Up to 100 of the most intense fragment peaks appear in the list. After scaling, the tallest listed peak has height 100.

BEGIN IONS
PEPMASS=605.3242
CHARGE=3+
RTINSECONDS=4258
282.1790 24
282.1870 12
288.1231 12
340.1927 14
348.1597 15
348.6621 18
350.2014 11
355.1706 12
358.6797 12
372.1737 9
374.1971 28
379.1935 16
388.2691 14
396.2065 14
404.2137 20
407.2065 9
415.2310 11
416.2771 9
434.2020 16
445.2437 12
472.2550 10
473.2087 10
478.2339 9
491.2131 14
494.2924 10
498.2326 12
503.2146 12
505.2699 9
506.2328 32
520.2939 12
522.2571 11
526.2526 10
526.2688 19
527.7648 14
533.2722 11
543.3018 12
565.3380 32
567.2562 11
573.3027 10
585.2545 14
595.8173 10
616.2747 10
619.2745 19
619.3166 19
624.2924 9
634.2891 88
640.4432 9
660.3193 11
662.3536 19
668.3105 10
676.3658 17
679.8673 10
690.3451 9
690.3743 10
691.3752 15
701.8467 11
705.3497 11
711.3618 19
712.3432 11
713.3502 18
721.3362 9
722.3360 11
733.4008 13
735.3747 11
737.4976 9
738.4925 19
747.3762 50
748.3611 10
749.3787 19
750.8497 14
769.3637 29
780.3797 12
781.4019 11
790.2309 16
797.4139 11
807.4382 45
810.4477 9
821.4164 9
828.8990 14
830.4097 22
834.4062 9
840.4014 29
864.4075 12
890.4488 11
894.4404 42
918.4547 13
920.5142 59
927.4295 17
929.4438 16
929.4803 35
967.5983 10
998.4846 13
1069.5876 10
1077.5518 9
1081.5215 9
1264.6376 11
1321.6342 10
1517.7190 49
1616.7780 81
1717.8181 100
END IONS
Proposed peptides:
1) HAAPEQLFLNQASFIK: 0.90
Modifications: none
Chemical formula: C84H128N22O23
Calculated mass: 1812.9523 Da
Mass error: -0.8 ppm
Matched intensity: 27%
Organism: Flavobacterium johnsoniae
What each peak is: 634.2891 [b6] | 920.5142 [y8] | 747.3762 [b7] | 807.4382 [y7] | 894.4404 [b8] | 506.2328 [b5] | 565.3380 [y5] | 769.3637 [b14-NH3(2+)] | 374.1971 [b7(2+)] | 404.2137 [y7(2+)] | 676.3658 [y6-NH3] | 434.2020 [int QASF] | 494.2924 [y4] | 616.2747 [b6-H2O]
Probably mixed in: VTVDKFEASAGWFMTK (3+), giving 526.2688 [y4] | 690.3743 [b6] | 712.3432 [y5] | 840.4014 [y7] | 927.4295 [y8] | 1616.7780 [y14] | 1717.8181 [y15]

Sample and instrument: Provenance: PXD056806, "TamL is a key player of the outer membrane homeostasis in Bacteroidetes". Taxonomy: Flavobacterium johnsoniae. Recorded for this sample: medium: CYE medium. Proteins were proteolysed with trypsin. Measurements were performed with timsTOF Pro as the instrument.